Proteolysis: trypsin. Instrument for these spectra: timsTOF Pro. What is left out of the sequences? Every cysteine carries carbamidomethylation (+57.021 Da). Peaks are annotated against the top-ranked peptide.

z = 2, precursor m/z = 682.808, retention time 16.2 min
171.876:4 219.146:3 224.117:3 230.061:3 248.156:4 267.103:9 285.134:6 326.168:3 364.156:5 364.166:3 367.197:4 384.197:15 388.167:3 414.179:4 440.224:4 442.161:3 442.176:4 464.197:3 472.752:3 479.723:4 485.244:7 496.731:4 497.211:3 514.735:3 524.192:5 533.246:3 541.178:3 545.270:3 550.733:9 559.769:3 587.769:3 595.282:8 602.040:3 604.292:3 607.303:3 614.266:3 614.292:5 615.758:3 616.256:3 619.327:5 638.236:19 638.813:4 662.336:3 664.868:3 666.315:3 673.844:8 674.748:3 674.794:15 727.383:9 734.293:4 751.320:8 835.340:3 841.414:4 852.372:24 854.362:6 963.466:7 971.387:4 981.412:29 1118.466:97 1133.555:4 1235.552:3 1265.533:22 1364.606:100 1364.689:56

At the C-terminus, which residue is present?
That is lysine (K).

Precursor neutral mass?
Evaluating 2 × (m/z − 1.00728) gives 1363.601 Da.

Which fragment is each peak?
219.146 -> a2, 285.134 -> FH internal, 364.166 -> y3, 384.197 -> b3, 414.179 -> FHE internal, 524.192 -> y4, 550.733 -> y9-H2O++, 614.292 -> b5, 638.236 -> y5, 727.383 -> b6, 734.293 -> y6-NH3, 751.320 -> y6, 835.340 -> y7-NH3, 841.414 -> b7, 852.372 -> y7, 981.412 -> y8, 1118.466 -> y9, 1265.533 -> y10, 1364.606 -> precursor

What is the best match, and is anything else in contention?
VFHETLNCCGK (prob. 99%)

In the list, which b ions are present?
b3, b5, b6 and b7.

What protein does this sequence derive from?
Tetraspanin (LOC113051568, A0A6P6KG16, Carassius auratus), residues 152 to 162; the same sequence is also encoded elsewhere (other genes: 4).

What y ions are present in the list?
y3, y4, y5, y6, y7, y8, y9 and y10.